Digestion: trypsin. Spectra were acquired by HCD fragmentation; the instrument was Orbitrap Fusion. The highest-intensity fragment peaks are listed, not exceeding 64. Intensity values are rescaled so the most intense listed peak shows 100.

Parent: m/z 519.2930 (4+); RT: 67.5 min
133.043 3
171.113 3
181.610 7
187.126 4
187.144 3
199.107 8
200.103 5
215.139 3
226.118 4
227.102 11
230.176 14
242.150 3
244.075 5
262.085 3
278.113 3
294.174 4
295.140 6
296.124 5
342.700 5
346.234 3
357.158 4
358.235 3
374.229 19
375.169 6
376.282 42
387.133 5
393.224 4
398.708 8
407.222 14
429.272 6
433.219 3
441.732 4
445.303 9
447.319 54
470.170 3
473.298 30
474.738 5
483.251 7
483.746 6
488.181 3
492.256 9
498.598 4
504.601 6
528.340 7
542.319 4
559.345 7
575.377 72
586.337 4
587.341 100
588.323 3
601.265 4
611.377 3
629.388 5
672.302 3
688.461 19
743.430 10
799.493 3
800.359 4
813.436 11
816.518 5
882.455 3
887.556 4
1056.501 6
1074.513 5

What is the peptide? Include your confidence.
{"(tmt)-GSVNPEC(cam)TLAQLGAAK(tmt)": "near certain"}

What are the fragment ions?
imm C(cam) at 133.043 | internal-LG at 171.113 | a2 at 346.234 | b2 at 374.229 | y1 at 376.282 | a3 at 445.303 | y2 at 447.319 | b3 at 473.298 | a4 at 559.345 | y4 at 575.377 | b4 at 587.341 | y5 at 688.461 | y6-NH3 at 799.493 | b6 at 813.436 | y6 at 816.518 | y7 at 887.556 | b8-H2O at 1056.501 | b8 at 1074.513

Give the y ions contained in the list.
y1, y2, y4, y5, y6 and y7.

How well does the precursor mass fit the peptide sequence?
The error is +6.5 ppm relative to the theoretical m/z of 519.2896.

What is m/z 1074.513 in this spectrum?
It is b8 at m/z 1074.513: the first 8 residues (GSVNPECT), charge 1+.